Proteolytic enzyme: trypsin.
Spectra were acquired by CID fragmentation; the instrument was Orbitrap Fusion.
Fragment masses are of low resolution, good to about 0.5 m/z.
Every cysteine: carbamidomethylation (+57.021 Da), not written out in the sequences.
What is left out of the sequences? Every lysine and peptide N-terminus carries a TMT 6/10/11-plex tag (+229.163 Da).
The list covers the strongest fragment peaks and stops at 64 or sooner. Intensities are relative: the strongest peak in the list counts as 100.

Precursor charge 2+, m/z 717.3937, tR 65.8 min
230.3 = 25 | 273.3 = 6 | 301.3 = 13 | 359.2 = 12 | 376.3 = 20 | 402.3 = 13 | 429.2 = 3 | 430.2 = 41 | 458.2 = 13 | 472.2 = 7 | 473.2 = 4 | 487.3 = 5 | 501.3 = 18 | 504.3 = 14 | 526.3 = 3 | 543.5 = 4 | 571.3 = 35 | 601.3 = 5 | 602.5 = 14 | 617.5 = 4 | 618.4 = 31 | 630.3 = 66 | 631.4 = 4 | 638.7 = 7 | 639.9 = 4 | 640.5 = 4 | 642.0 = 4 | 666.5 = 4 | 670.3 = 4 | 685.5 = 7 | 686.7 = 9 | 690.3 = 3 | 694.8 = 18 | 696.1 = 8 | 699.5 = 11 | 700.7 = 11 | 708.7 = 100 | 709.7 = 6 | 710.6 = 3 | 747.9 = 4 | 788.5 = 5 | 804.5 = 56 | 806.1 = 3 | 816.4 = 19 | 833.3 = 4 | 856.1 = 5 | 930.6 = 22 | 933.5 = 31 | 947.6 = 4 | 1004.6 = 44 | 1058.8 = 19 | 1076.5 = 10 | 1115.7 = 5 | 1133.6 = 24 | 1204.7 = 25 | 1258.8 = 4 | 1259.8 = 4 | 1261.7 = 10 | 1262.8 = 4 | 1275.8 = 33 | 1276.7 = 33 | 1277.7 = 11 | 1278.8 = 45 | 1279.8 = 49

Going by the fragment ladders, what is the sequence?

At charge 2+, a precursor m/z of 717.3937 gives a neutral mass of 1432.773 Da.

Starting from water plus a proton (19.018), the y series reads from the C-terminus:
y1 376.3: +357.3 = K(+229.16)
y2 504.3: +128.0 = Q
y3 618.4: +114.1 = N
y4 804.5: +186.1 = W
y5 933.5: +129.0 = E
y6 1004.6: +71.1 = A
y7 1133.6: +129.0 = E
The last y ion falls 300.2 short of MH+, which corresponds to A with the terminal +229.16

b series | from N-terminus | start H+ (1.007):
b1 301.3: +300.3 = A with the terminal +229.16
b2 430.2: +128.9 = E
b3 501.3: +71.1 = A
b4 630.3: +129.0 = E
b5 816.4: +186.1 = W
b6 930.6: +114.2 = N
From the last b ion to the whole peptide (MH+ - H2O): 485.2 = tentatively K(+229.16) + Q, order unknown

Match = AEAEWNQK, mass (calc.) = 1432.772 Da.

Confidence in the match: near certain
Assignments: 273.3 (a1), 301.3 (b1), 359.2 (y1-NH3), 376.3 (y1), 402.3 (a2), 430.2 (b2), 487.3 (y2-NH3), 501.3 (b3), 504.3 (y2), 601.3 (y3-NH3), 618.4 (y3), 630.3 (b4), 631.4 (b4 isotope), 708.7 (precursor-H2O++), 788.5 (a5), 804.5 (y4), 816.4 (b5), 930.6 (b6), 933.5 (y5), 1004.6 (y6), 1115.7 (y7-H2O), 1133.6 (y7)